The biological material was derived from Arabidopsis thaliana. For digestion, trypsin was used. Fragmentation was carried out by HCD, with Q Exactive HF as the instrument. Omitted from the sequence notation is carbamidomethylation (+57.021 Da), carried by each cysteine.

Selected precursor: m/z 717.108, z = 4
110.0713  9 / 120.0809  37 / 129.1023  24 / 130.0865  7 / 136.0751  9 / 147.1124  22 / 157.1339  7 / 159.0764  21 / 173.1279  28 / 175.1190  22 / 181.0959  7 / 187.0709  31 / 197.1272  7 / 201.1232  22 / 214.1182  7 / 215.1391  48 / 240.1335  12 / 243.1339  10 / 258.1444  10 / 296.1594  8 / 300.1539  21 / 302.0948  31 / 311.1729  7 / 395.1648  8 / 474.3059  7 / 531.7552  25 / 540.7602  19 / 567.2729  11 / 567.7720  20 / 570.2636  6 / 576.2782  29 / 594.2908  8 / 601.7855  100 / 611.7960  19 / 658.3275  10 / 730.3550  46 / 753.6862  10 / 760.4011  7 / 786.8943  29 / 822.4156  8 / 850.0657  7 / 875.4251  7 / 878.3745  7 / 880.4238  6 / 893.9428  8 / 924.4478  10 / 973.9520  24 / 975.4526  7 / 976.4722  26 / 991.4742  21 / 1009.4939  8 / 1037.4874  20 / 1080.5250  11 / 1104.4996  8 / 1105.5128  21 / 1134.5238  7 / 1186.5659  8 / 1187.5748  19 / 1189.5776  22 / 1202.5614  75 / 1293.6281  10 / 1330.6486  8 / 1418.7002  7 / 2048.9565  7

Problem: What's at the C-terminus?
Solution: Arginine (R).

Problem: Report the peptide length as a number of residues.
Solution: Its length is 27 residues.

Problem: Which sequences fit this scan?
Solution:
1) ELAMEHANLAAAAIGSLPETDNEDVKR (very strong, 99%)

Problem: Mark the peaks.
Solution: 110.0713 is imm H | 173.1279 is SL-CO internal | 175.1190 is y1 | 201.1232 is SL internal | 214.1182 is AAA internal | 215.1391 is a2 | 240.1335 is IGS-H2O internal | 243.1339 is b2 | 258.1444 is IGS internal | 296.1594 is b3-H2O | 531.7552 is b10-H2O(2+) | 540.7602 is b10(2+) | 567.2729 is b11-H2O(2+) | 567.7720 is b11-NH3(2+) | 576.2782 is b11(2+) | 601.7855 is y10(2+) | 611.7960 is b12(2+) | 658.3275 is y11(2+) | 730.3550 is y13(2+) | 760.4011 is y6 | 786.8943 is y14(2+) | 822.4156 is y15(2+) | 875.4251 is y7 | 878.3745 is b8-H2O | 976.4722 is y8 | 991.4742 is b9-H2O | 1080.5250 is b10 | 1105.5128 is y9 | 1134.5238 is b11-NH3 | 1202.5614 is y10 | 1293.6281 is b13

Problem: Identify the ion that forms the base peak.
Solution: You are looking at y10(2+) at m/z 601.7855, which corresponds to the last 10 residues (PETDNEDVKR), charge 2+.

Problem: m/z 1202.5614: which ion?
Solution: The signal at m/z 1202.5614 corresponds to y10, namely the last 10 residues (PETDNEDVKR), charge 1+.

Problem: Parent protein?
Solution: Solanesyl diphosphate synthase 3, chloroplastic/mitochondrial (SPS3, Q5HZ00), residues 379 to 405.

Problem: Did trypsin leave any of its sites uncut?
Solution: After K26; 1 in total.